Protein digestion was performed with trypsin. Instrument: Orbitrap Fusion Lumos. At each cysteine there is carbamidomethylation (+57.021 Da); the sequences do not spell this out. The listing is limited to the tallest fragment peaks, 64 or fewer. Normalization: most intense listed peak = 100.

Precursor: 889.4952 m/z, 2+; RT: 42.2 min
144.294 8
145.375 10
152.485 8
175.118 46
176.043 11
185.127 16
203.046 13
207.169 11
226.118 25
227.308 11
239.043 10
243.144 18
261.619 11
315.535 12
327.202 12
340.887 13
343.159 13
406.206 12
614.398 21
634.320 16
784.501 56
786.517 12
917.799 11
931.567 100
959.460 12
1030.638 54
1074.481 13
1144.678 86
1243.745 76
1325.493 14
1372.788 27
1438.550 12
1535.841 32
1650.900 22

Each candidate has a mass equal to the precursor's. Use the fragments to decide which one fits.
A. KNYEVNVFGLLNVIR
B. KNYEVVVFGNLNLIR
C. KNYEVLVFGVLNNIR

The answer is A. For the b and y ions, the match counts are 12 for A, 8 for B and 8 for C.

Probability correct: 99%
Fragment matches: 175.118 y(1) | 226.118 b(2)-NH3 | 243.144 b(2) | 327.202 internal LNV | 343.159 internal EVN | 406.206 b(3) | 614.398 y(5) | 634.320 b(5) | 784.501 y(7) | 931.567 y(8) | 1030.638 y(9) | 1144.678 y(10) | 1243.745 y(11) | 1372.788 y(12) | 1535.841 y(13)